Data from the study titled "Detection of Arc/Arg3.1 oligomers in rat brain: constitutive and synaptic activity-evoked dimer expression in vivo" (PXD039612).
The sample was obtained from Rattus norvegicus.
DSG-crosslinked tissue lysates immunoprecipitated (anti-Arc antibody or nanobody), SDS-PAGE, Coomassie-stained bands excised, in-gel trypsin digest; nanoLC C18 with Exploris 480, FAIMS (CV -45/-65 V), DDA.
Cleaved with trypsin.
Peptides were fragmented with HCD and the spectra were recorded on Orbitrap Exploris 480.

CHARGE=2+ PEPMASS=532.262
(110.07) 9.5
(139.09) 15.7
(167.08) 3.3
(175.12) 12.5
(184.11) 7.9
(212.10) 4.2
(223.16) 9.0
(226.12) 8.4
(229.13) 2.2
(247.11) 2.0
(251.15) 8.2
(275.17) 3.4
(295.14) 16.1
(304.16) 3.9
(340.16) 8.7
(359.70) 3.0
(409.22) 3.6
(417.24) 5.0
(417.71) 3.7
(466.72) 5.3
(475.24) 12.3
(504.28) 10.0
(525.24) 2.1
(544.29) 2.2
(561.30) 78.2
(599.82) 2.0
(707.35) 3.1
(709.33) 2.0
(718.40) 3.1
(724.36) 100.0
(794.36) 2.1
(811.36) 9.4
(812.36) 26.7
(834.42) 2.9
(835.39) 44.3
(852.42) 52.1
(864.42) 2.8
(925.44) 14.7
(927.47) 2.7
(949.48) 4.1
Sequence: (cam)-GPQYGSLER
How sure: probable
Modifications: carbamidomethylation on the N-terminus
Monoisotopic mass: 1062.5094 Da
Matched intensity: 71%
Bond coverage: 8 of 8
Protein's organism: Rattus norvegicus
Residues the ladder does not order: none
Peak assignments:
mz,ion
175.12,y1
184.11,a2
212.10,b2
226.12,internal PQ
304.16,y2
340.16,b3
417.24,y3
417.71,y7-H2O 2+
466.72,y8-NH3 2+
475.24,y8 2+
504.28,y4
561.30,y5
724.36,y6
834.42,y7-H2O
835.39,y7-NH3
852.42,y7
949.48,y8